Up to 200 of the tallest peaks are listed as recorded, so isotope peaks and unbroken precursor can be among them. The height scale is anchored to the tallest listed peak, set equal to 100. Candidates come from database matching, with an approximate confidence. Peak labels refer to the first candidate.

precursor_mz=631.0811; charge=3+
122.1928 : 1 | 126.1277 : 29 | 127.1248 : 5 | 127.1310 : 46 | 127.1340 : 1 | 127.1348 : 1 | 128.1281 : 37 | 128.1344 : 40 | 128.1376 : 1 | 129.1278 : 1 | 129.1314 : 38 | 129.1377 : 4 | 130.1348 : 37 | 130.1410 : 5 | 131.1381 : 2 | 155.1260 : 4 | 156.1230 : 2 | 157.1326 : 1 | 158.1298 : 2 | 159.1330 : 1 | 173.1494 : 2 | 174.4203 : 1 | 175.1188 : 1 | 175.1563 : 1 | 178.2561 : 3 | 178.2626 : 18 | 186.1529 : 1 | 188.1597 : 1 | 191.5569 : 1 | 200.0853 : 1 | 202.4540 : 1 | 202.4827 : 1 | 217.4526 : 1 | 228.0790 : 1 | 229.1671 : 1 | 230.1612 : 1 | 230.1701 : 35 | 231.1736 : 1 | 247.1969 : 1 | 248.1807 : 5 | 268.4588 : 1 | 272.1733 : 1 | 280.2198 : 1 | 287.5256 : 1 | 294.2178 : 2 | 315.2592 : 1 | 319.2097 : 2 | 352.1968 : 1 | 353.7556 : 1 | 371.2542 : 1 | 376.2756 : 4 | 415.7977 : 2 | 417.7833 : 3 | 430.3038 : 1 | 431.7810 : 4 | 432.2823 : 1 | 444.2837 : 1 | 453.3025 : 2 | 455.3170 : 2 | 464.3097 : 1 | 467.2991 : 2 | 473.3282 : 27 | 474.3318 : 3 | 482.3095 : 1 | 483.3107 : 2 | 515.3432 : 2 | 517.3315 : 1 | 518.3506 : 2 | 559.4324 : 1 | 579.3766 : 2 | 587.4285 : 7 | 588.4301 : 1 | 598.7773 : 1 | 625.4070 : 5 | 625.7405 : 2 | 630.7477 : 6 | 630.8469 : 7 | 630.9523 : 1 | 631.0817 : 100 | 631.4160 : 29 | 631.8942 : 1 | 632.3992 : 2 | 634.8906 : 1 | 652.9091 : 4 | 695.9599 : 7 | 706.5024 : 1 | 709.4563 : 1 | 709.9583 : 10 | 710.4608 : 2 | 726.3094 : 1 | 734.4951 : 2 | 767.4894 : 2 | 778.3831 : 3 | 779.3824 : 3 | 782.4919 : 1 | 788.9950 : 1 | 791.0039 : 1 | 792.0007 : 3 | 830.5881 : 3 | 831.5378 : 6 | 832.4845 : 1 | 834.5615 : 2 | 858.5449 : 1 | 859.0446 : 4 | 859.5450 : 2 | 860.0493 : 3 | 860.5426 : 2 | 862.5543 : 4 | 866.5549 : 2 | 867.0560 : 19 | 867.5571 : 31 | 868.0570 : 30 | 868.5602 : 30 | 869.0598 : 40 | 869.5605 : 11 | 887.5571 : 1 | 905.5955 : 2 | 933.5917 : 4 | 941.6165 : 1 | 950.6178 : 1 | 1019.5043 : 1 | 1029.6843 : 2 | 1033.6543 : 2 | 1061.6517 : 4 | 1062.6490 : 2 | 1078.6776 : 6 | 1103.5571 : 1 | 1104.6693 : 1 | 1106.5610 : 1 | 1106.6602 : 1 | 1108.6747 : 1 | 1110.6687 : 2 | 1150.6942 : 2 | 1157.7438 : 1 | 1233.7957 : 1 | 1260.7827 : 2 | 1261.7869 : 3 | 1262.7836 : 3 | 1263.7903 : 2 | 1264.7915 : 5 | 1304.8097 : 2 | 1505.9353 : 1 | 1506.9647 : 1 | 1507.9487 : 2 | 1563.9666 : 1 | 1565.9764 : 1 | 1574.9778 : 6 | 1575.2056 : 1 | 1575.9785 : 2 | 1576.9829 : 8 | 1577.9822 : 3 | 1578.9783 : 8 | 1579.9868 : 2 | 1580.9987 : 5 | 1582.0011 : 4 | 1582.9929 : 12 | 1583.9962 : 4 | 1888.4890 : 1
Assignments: 376.2756 y1 | 473.3282 y2 | 830.5881 y3 | 415.7977 y3^2 | 1029.6843 y5 | 515.3432 y5^2 | 1157.7438 y6 | 579.3766 y6^2 | 1304.8097 y7 | 652.9091 y7^2 | 587.4285 b1 | 294.2178 b1^2 | 734.4951 b2 | 862.5543 b3 | 431.7810 b3^2 | 933.5917 b4 | 467.2991 b4^2 | 1061.6517 b5 | 709.9583 b6^2 | 455.3170 y2-18 | 941.6165 y4-17 | 559.4324 a1 | 706.5024 a2 | 834.5615 a3 | 905.5955 a4 | 1033.6543 a5 | 625.4070 p-17^3 | 631.0817 p^3 | 230.1701 tag ion | 126.1277 reporter ion | 127.1248 reporter ion | 127.1310 reporter ion | 127.1340 reporter ion | 127.1348 reporter ion | 128.1281 reporter ion | 128.1344 reporter ion | 128.1376 reporter ion | 129.1278 reporter ion | 129.1314 reporter ion | 129.1377 reporter ion | 130.1348 reporter ion | 130.1410 reporter ion | 131.1381 reporter ion | 231.1736 tag ion iso1 | 432.2823 b3^2 iso1 | 474.3318 y2 iso1 | 588.4301 b1 iso1 | 625.7405 p-17^3 iso1 | 631.4160 p^3 iso1 | 710.4608 b6^2 iso1 | 1062.6490 b5 iso1
Rank 1: [TMT6plex]-K[TMT6plex]FQAQK[TMT6plex]PK[TMT6plex]
Conf.: high
Lower-ranked matches: -
Mods: a TMT 6/10/11-plex tag on the N-terminus, a TMT 6/10/11-plex tag on K1, a TMT 6/10/11-plex tag on K6 and a TMT 6/10/11-plex tag on K8; Elemental formula: C77[13C]16H155N17[15N]4O19; Calculated mass: 1890.2226 Da; Precursor mass error: -0.6 ppm; Share of listed intensity explained: 57%; Bonds covered: 7 of 7; Neutral mass: 1890.221 Da

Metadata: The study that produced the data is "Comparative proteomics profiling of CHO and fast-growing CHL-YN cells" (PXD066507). Origin (species): Cricetulus griseus. Sample conditions: tmt channels: CHO-K1-IgG cells, CHL-YN-IgG cells, lung tissue (triplicates); fraction: 23. The proteins underwent trypsin digestion. Note that the data were acquired on Orbitrap Fusion Lumos with HCD fragmentation.